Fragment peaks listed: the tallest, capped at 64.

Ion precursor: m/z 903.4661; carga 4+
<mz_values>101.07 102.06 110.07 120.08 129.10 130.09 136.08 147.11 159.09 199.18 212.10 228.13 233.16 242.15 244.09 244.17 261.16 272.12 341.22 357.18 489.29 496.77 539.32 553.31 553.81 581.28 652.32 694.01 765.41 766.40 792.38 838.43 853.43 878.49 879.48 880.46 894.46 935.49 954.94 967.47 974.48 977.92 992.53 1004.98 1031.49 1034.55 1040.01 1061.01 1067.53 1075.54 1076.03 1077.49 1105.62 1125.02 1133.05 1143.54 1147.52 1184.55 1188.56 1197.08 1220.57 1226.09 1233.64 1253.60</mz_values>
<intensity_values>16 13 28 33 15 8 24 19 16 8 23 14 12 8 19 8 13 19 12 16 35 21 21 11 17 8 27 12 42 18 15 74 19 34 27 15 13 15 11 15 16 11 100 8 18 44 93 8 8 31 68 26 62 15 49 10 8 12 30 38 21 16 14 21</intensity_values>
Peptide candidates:
1) LMHQAALLGGLIQDAPNYGWEVAQPVPHDWRK (90%)
Molecular formula: C165H248N46O44S | Mass error: +1.4 ppm | From protein: Thioredoxin reductase 2, mitochondrial (TXNRD2, Q9NNW7) | Residues: 96-127 | Order not shown by the fragments: L1-A5, D14-A15, P16-W20, E21-V22, A23-Q24, P25-V26, P27-D29, W30-R31
Peak assignments: 101.07 [imm. Q]; 102.06 [imm. E]; 110.07 [imm. H]; 129.10 [y1-H2O+]; 130.09 [y1-NH3+]; 136.08 [imm. Y]; 147.11 [y1+]; 159.09 [imm. W]; 212.10 [PN internal]; 228.13 [LGG internal]; 242.15 [IQ internal]; 244.09 [QD internal]; 341.22 [LLGG internal]; 357.18 [IQD internal]; 489.29 [y3+]; 496.77 [b10++]; 553.31 [b11++]; 581.28 [b5+]; 652.32 [b6+]; 765.41 [b7+]; 838.43 [y6+]; 878.49 [b8+]; 992.53 [b10+]; 1031.49 [y17-NH3++]; 1034.55 [y8+]; 1040.01 [y17++]; 1075.54 [b20++]; 1076.03 [b20++ isotope]; 1105.62 [b11+]; 1133.05 [y19++]; 1188.56 [y20-NH3++]; 1197.08 [y20++]; 1233.64 [y10+]; 1253.60 [y21++]

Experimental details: The sample was prepared from Homo sapiens. The sample: method: Q Exactive, LC-MS/MS. The proteins underwent trypsin digestion. Peptide fragmentation: HCD.